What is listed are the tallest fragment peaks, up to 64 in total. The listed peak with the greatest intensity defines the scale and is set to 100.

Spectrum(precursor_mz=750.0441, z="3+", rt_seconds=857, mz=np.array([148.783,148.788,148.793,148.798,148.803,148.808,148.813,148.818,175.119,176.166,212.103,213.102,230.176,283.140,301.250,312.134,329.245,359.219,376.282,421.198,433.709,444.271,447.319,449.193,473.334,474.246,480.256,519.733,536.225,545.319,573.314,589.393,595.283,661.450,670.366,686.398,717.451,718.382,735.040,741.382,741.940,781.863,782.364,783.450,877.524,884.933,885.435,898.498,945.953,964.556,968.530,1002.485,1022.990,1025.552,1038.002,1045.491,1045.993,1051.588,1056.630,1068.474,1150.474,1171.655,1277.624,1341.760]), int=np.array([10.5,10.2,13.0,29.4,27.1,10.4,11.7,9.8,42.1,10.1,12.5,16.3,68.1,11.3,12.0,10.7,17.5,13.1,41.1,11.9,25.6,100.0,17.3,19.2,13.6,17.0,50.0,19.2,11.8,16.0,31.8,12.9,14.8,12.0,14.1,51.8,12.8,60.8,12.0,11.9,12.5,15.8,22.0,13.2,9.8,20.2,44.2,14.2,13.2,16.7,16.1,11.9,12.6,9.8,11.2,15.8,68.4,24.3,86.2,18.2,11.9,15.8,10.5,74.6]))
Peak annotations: 175.119: y1, 480.256: y4, 595.283: y5, 433.709: y7++, 519.733: y9++, 781.863: y15++, 359.219: b1, 474.246: b2, 573.314: b3, 686.398: b4, 783.450: b5, 968.530: b8, 884.933: b15++, 1150.474: y10-NH3, 545.319: a3, 212.103: int. PGG, 283.140: int. PGGA, 782.364: y15++ iso1
First choice: (+229.16)-ES(+27.99)VLPGGAIEGDRDDYAAR
Probability: 90%
Mods: a TMT 6/10/11-plex tag on the N-terminus and formylation on S2
Mass error: +6.0 ppm
Intensity explained: 27%
Protein: Aerobic glycerol-3-phosphate dehydrogenase (glpD, P13035)
Organism: Escherichia coli
Neutral mass: 2247.110 Da
Stretches of unproven order: G6-A8, I9-E10, G11-D12, R13-D14, Y16-A18

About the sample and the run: The sample was sourced from Escherichia coli. Sample details: strain: DH5-alpha; material: cell lysate digest; medium: LB broth. Enzymatic digestion was performed using trypsin. Instrument: Orbitrap Fusion, HCD.